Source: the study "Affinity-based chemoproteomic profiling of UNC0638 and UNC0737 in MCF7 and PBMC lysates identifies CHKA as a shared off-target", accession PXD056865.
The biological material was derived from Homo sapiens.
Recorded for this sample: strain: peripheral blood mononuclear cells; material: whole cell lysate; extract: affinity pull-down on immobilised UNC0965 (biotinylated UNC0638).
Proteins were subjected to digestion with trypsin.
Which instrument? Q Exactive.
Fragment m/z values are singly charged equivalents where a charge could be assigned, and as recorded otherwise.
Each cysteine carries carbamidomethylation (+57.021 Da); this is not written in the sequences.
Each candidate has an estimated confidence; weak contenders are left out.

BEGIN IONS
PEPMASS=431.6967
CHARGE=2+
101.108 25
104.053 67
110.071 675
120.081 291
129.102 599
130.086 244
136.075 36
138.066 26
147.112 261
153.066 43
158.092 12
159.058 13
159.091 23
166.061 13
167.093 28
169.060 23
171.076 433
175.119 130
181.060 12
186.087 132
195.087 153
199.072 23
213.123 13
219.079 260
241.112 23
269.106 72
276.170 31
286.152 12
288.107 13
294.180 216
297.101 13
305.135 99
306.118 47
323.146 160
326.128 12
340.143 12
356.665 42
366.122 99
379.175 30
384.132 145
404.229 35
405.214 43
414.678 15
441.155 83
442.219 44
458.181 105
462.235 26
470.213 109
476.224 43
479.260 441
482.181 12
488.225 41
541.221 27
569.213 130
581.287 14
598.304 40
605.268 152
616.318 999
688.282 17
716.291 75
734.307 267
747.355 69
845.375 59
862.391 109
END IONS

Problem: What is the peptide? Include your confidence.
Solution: DMHGQFK
Match probability: 99%
Competing matches: n/a

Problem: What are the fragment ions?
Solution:
y1: 147.112
y2: 294.180
y4: 479.260
y5: 616.318
y6: 747.355
b3: 384.132
b4: 441.155
b5: 569.213
y1-H2O: 129.102
y1-NH3: 130.086
y2-H2O: 276.170
y3-H2O: 404.229
y3-NH3: 405.214
y4-NH3: 462.235
b3-H2O: 366.122
a2: 219.079
a5: 541.221
prec: 862.391
internal GQ-CO: 158.092
internal HG-CO: 167.093
internal GQ: 186.087
internal HG: 195.087
internal MH-CO: 241.112
internal MH: 269.106
internal HGQ: 323.146
internal MHG: 326.128
internal HGQF: 470.213
Imm-K: 101.108
Imm-M: 104.053
Imm-H: 110.071
Imm-F: 120.081

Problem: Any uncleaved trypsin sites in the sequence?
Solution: There are none.